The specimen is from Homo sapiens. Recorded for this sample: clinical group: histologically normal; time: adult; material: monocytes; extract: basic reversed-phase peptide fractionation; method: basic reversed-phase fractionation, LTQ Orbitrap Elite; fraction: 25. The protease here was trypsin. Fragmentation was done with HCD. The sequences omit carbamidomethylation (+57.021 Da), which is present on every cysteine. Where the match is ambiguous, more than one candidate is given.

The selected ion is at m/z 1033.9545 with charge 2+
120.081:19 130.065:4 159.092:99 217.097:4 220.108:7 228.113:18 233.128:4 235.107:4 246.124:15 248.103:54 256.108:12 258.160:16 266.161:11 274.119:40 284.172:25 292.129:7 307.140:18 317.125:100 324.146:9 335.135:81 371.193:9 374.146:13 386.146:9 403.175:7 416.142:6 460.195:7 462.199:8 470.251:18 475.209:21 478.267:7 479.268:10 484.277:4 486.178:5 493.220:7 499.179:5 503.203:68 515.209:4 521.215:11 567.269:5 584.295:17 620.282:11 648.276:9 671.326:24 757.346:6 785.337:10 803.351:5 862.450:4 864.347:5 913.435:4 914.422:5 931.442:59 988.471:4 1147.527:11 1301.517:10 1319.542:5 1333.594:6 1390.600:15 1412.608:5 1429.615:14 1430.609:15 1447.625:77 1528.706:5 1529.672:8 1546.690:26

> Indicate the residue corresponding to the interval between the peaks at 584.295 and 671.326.
The interval measures 87.031 and matches serine (S), residue mass 87.032.

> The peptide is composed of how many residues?
18 amino acid residues.

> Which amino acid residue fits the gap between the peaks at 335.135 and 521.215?
The gap amounts to 186.080; the matching residue is tryptophan (W) at residue mass 186.079.

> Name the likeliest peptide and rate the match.
[Carbamyl]-GFSWVGGGEDTPYSNWHK, almost certain

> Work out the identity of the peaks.
284.172 y2, 470.251 y3, 584.295 y4, 671.326 y5, 931.442 y7, 1147.527 y9, 1390.600 y12, 1447.625 y13, 1546.690 y14, 248.103 b2, 335.135 b3, 521.215 b4, 620.282 b5, 266.161 y2-H2O, 567.269 y4-NH3, 913.435 y7-H2O, 914.422 y7-NH3, 1429.615 y13-H2O, 1430.609 y13-NH3, 1529.672 y14-NH3, 317.125 b3-H2O, 503.203 b4-H2O, 220.108 a2, 307.140 a3, 493.220 a4, 217.097 int. FS-H2O, 235.107 int. FS, 246.124 int. SW-CO, 256.108 int. SW-H2O, 274.119 int. SW, 324.146 int. WH, 462.199 int. PYSN, 648.276 int. PYSNW, 785.337 int. PYSNWH, 120.081 Imm-F, 159.092 Imm-W